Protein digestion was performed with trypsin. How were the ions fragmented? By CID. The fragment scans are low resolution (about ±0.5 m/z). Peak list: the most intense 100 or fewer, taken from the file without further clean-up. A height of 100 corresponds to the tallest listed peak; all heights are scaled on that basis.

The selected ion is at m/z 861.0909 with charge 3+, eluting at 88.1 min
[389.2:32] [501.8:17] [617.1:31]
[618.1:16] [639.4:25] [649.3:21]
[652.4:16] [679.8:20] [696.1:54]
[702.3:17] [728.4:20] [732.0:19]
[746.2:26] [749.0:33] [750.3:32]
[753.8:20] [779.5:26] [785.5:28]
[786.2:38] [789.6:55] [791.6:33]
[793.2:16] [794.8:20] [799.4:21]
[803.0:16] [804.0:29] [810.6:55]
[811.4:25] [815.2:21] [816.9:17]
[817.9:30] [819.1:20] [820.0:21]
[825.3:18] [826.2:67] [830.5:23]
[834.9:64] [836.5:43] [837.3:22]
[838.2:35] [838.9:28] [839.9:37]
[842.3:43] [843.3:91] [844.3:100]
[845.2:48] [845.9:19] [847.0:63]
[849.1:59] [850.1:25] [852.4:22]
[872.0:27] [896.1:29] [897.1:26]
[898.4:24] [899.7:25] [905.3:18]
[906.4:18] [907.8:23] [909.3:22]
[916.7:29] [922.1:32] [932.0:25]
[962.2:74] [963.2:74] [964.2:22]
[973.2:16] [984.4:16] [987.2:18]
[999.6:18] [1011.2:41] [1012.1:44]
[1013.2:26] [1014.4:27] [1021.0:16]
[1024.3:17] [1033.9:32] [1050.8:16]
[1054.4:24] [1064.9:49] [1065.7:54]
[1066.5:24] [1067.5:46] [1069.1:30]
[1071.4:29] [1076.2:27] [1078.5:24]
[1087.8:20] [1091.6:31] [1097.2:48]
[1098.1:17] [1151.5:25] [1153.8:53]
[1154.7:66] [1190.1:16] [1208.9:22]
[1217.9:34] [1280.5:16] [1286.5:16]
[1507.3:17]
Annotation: y3 +LEK = 389.2, y5 +DL = 617.1, y11(2+) = 652.4, y12(2+) +V = 702.3, y14(2+) +PA = 786.2, y15(2+) +D = 843.3, b14(2+) = 753.8, b15(2+) +L = 810.6, b20(2+) = 1097.2, b21(2+) +L = 1153.8, b22(2+) +E = 1217.9, y6-H2O or y13-H2O(2+) = 728.4, y5 iso1 = 618.1
Candidate sequences:
1. VYDNGSIFDPAVLDLTDEDLLEK, 0.99
PTMs: none
Elemental formula: C115H177N25O42
Share of listed intensity explained: 15%
Cleavages seen: 10 of 22
Observed mass: 2580.251 Da
Order taken from the database: V1-F8, P10-A11, L13-D14, T16-E18, D19-L20